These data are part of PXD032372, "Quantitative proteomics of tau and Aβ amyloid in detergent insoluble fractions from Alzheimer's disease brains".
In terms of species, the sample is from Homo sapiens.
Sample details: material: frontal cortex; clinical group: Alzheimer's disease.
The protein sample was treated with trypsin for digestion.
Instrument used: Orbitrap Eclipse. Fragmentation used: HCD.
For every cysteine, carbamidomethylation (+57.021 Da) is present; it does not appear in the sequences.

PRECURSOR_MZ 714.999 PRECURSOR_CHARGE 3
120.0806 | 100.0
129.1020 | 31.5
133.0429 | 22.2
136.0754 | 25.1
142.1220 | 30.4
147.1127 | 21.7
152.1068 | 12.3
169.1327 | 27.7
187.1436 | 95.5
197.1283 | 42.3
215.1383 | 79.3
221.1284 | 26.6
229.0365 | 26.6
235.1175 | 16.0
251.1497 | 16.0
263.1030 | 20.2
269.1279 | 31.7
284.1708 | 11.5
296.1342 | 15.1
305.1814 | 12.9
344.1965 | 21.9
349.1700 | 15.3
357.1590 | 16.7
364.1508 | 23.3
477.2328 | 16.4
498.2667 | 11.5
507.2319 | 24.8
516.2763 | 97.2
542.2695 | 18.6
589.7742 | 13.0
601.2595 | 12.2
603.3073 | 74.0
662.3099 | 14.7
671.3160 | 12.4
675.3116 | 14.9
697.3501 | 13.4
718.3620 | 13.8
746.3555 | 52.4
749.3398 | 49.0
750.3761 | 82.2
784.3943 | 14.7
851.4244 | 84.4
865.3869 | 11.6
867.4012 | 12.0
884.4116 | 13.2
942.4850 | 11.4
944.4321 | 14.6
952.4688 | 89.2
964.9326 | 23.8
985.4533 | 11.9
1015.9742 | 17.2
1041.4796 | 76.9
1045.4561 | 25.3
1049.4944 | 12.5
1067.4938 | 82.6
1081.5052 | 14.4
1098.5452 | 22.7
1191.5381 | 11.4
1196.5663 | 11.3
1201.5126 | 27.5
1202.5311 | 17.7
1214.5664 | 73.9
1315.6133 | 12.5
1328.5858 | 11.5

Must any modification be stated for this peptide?
No modification to report.

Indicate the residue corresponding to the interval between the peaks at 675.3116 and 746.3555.
The step is 71.0439; alanine (A) has residue mass 71.0371 and matches it.

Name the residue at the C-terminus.
Arginine, symbol R.

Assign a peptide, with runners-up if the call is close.
  SHAPNPAAPVCPCLEGFYR: 0.99

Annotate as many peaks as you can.
imm F 120.0806, y8 1041.4796, b8 746.3555, y9 1201.5126, imm Y 136.0754, b5 507.2319, imm C(cam) 133.0429, y4 542.2695, int PVC 357.1590, b3 296.1342, b7 675.3116, y6 784.3943, y7 944.4321, a8 718.3620, y5 671.3160, y9(2+) 601.2595, y15-NH3(2+) 867.4012, b10 942.4850
Likely interfering peptide: LTFDTTFSPNTGK, charge 2, m/z 714.85; its peaks: y1 147.1127, b2 215.1383, y3 305.1814, b4 477.2328, y5 516.2763, y6 603.3073, y7 750.3761, y8 851.4244, y9 952.4688, y10 1067.4938, y11 1214.5664, y12 1315.6133